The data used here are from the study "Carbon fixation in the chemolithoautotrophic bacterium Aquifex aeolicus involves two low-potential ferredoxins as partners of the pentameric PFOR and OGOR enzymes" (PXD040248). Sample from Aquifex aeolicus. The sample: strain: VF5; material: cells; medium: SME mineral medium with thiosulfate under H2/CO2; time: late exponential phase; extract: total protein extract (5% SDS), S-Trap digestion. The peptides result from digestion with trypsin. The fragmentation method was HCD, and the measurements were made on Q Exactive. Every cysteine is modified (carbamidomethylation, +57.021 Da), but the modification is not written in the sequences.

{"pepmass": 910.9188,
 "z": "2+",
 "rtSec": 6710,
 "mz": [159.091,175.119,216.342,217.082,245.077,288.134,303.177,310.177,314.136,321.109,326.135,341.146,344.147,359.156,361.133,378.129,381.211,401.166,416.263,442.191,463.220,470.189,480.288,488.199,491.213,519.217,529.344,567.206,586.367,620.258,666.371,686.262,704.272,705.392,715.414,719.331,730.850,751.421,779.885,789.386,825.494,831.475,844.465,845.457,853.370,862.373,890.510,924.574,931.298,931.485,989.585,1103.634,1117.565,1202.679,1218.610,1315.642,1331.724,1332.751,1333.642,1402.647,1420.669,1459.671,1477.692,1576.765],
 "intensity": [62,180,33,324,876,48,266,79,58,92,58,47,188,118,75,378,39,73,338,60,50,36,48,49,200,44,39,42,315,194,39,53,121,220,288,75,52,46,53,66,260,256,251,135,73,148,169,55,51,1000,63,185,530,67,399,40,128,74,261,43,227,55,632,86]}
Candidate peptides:
* DEVGSDTWSEEGIIQR - 99%
Calculated mass: 1819.8224 Da
Stretches of unproven order: D1-E2, S9-E10
Interpreted peaks: 159.091: immonium W | 175.119: y1 | 217.082: a2 | 245.077: b2 | 288.134: internal-TW | 303.177: y2 | 326.135: b3-H2O | 344.147: b3 | 359.156: internal-VGSD | 361.133: internal-GSDT | 401.166: b4 | 416.263: y3 | 470.189: b5-H2O | 488.199: b5 | 529.344: y4 | 586.367: y5 | 686.262: b7-H2O | 704.272: b7 | 715.414: y6 | 779.885: y14-H2O^2 | 931.485: y8 | 1117.565: y9 | 1218.610: y10 | 1333.642: y11 | 1420.669: y12 | 1459.671: y13-H2O | 1477.692: y13 | 1576.765: y14